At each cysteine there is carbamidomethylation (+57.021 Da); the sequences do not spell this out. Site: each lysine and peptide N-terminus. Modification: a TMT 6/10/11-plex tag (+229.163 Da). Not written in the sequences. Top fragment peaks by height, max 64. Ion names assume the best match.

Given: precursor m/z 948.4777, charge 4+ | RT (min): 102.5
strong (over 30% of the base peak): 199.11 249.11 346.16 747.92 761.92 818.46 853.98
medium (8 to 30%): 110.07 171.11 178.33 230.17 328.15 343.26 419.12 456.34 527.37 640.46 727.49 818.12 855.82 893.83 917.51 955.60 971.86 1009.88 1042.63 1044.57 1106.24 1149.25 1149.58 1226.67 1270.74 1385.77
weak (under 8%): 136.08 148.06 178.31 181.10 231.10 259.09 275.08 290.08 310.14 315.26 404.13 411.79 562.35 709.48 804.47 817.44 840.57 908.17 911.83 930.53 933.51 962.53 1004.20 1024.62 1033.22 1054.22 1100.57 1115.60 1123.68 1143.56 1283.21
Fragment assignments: 110.07: immonium H; 136.08: immonium Y; 148.06: y1; 171.11: internal-PT-CO; 181.10: internal-PT-H2O; 199.11: internal-PT; 230.17: tag ion; 231.10: y2-H2O; 249.11: y2; 259.09: internal-EE; 275.08: internal-NC; 290.08: internal-CE; 315.26: a1; 328.15: y3-H2O; 343.26: b1; 346.16: y3; 404.13: internal-NCE; 419.12: internal-CEE; 456.34: b2; 527.37: b3; 640.46: b4; 709.48: b5-H2O; 727.49: b5; 761.92: b12²⁺; 818.12: b18³⁺; 818.46: b13²⁺; 840.57: b6; 853.98: b14²⁺; 855.82: b19³⁺; 893.83: b20³⁺; 917.51: b21³⁺; 955.60: b7; 971.86: b22³⁺; 1009.88: b23³⁺; 1024.62: b8-H2O; 1042.63: b8; 1106.24: b25³⁺; 1123.68: b9-H2O; 1149.25: b26³⁺; 1149.58: b26³⁺ iso1; 1226.67: b18²⁺; 1270.74: b10; 1283.21: b19²⁺; 1385.77: b11
Peptide: LIALSIDSVEDHLAWSKDINAYNCEEPTE
P(correct): 0.99
Molecular formula: C161[13C]8H262N38[15N]2O56S | Backbone bonds with an ion: 23 of 28 | Protein match: Peroxiredoxin-6 (PRDX6, P30041) | Location: 68-96 | Measured neutral mass: 3789.882 Da

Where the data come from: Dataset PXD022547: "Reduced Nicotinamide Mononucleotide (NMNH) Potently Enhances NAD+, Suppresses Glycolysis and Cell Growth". The biological material was derived from Homo sapiens. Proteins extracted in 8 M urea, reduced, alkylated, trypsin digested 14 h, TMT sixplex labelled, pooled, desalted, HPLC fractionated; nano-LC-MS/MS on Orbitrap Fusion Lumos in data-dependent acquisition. Cleavage enzyme: trypsin. Fragmentation: HCD; instrument: Orbitrap Fusion Lumos.